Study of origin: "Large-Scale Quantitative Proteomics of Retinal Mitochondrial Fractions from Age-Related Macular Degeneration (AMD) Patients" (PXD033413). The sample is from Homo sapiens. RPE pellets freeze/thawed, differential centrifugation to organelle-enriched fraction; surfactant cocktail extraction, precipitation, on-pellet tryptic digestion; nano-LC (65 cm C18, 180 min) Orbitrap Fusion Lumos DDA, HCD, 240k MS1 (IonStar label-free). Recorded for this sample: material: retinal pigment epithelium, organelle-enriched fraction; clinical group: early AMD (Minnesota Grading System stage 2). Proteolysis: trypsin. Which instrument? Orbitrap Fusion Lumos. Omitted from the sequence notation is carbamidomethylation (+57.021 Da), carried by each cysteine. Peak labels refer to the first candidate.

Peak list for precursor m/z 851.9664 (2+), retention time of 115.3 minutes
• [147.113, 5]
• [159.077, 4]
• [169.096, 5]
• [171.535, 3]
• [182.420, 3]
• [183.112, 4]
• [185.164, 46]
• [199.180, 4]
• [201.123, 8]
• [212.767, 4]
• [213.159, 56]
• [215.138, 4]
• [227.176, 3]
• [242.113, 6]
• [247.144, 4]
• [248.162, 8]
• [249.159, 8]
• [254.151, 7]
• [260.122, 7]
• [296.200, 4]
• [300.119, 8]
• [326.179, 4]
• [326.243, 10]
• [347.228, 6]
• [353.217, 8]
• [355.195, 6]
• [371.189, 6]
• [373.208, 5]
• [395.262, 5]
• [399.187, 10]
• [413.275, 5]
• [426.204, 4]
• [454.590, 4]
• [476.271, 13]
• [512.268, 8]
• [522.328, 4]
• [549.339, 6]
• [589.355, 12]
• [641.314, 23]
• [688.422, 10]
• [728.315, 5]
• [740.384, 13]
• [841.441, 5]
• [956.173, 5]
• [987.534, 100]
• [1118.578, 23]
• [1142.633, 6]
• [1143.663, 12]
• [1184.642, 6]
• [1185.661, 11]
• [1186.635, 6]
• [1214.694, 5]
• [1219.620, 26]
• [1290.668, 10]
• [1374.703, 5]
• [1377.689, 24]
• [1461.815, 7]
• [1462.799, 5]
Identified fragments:
y1 147.113
SA internal 159.077
LS-18 internal 183.112
a2 185.164
LL-28 internal 199.180
LS internal 201.123
b2 213.159
LL internal 227.176
SAT-18 internal 242.113
y2 248.162
SAT internal 260.122
PSD internal 300.119
b3 326.243
y3 347.228
LSAT internal 373.208
b4-18 395.262
PSDV internal 399.187
b4 413.275
y4 476.271
PSDVL internal 512.268
y5 589.355
PSDVLE internal 641.314
y6 688.422
y9 987.534
y10 1118.578
y11 1219.620
y12 1290.668
y13 1377.689
Top hit: VLLSATMPSDVLEVTK - 0.99
Modifications: none
Calculated mass: 1701.9223 Da
Precursor mass error: -2.4 ppm
Explained intensity: 72%
Backbone bonds with an ion: 12 of 15
Protein match: Eukaryotic initiation factor 4A-I (EIF4A1, P60842)
Organism: Homo sapiens
Termini: one end was not made by the enzyme
Residues whose order the peaks leave open: V1-L2, P8-D10